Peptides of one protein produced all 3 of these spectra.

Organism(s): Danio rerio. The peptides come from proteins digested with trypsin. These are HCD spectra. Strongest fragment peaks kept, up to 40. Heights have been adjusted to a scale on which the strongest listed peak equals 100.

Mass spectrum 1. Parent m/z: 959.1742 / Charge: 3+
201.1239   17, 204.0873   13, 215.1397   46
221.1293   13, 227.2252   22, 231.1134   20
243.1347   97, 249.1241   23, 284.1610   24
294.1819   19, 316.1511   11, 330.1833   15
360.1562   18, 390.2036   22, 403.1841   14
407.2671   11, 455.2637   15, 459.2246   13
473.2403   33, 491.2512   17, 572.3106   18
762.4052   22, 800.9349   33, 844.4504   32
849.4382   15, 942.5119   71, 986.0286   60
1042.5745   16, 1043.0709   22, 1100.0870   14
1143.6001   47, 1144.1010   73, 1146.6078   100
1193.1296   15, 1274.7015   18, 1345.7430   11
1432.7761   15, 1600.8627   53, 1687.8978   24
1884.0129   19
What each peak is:
- internal TV, 201.1239
- a2, 215.1397
- internal FT-CO, 221.1293
- internal FT-H2O, 231.1134
- b2, 243.1347
- internal FT, 249.1241
- internal SPV, 284.1610
- y2, 294.1819
- internal SDI, 316.1511
- b3, 390.2036
- internal TVSD, 403.1841
- y3, 407.2671
- internal PASAK, 455.2637
- b4-H2O, 473.2403
- b4, 491.2512
- b5-H2O, 572.3106
- y6, 762.4052
- y15²⁺, 800.9349
- y16²⁺, 844.4504
- y7, 849.4382
- y18²⁺, 942.5119
- y19²⁺, 986.0286
- y20²⁺, 1042.5745
- y20²⁺ M+1, 1043.0709
- y21²⁺, 1100.0870
- y22²⁺, 1143.6001
- y22²⁺ M+1, 1144.1010
- y10, 1146.6078
- y23²⁺, 1193.1296
- y11, 1274.7015
- y12, 1345.7430
- y13, 1432.7761
- y15, 1600.8627
- y16, 1687.8978
- y18, 1884.0129
Peptide: LEFTVSDISPVSPASAKPSLSPEELFK
Chance of being right: 99%

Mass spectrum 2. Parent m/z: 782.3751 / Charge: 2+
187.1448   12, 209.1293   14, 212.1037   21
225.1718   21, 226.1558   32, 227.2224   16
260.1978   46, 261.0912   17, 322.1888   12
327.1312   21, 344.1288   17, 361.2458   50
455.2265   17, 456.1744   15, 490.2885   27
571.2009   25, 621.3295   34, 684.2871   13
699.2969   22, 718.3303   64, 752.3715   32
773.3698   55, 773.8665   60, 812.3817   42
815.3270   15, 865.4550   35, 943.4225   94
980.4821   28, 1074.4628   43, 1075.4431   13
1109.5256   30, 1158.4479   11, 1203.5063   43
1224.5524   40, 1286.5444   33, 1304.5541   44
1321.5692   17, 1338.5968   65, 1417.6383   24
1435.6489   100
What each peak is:
- b2-NH3, 209.1293
- internal PN, 212.1037
- b2, 226.1558
- y2, 260.1978
- internal ME, 261.0912
- b3-H2O, 322.1888
- internal PND, 327.1312
- y3, 361.2458
- b4, 455.2265
- internal PNDE, 456.1744
- y4, 490.2885
- internal PNDED, 571.2009
- y5, 621.3295
- internal PNDEDL, 684.2871
- b6, 699.2969
- y12²⁺, 718.3303
- y6, 752.3715
- prec-H2O²⁺, 773.3698
- prec-NH3²⁺, 773.8665
- b7, 812.3817
- y7, 865.4550
- b8, 943.4225
- y8, 980.4821
- b9, 1074.4628
- y9, 1109.5256
- b10, 1203.5063
- y10, 1224.5524
- b11-H2O, 1286.5444
- b11, 1304.5541
- y11-NH3, 1321.5692
- y11, 1338.5968
- b12, 1417.6383
- y12, 1435.6489
Peptide: KPNDEDLMMETLK
Chance of being right: 99%

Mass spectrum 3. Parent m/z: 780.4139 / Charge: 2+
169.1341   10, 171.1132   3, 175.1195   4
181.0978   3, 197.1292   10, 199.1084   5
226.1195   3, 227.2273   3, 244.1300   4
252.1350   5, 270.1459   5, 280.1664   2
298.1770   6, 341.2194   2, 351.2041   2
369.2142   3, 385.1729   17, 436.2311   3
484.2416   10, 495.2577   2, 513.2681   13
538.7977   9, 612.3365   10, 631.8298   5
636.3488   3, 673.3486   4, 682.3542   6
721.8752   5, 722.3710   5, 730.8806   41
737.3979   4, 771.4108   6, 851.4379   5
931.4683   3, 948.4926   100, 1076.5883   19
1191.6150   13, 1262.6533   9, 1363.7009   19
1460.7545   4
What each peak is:
- a2, 169.1341
- internal PT-CO, 171.1132
- y1, 175.1195
- internal PT-H2O, 181.0978
- b2, 197.1292
- internal PT, 199.1084
- internal DK, 244.1300
- internal PTA-H2O, 252.1350
- internal PTA, 270.1459
- b3-H2O, 280.1664
- b3, 298.1770
- a4, 341.2194
- b4-H2O, 351.2041
- b4, 369.2142
- internal PTAD, 385.1729
- y3, 436.2311
- b5, 484.2416
- b10²⁺, 513.2681
- y9²⁺, 538.7977
- b6, 612.3365
- y11²⁺, 631.8298
- y5, 636.3488
- y12-H2O²⁺, 673.3486
- y12²⁺, 682.3542
- y13-H2O²⁺, 721.8752
- y13-NH3²⁺, 722.3710
- y13²⁺, 730.8806
- y6, 737.3979
- prec-H2O²⁺, 771.4108
- y7, 851.4379
- y8-NH3, 931.4683
- y8, 948.4926
- y9, 1076.5883
- y10, 1191.6150
- y11, 1262.6533
- y12, 1363.7009
- y13, 1460.7545
Peptide: VPTADKPNTTVNFR
Chance of being right: 99%

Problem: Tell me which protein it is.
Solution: Eukaryotic translation initiation factor 4 gamma 3 isoform X1 (eif4g3a, A0A8M3BDQ6).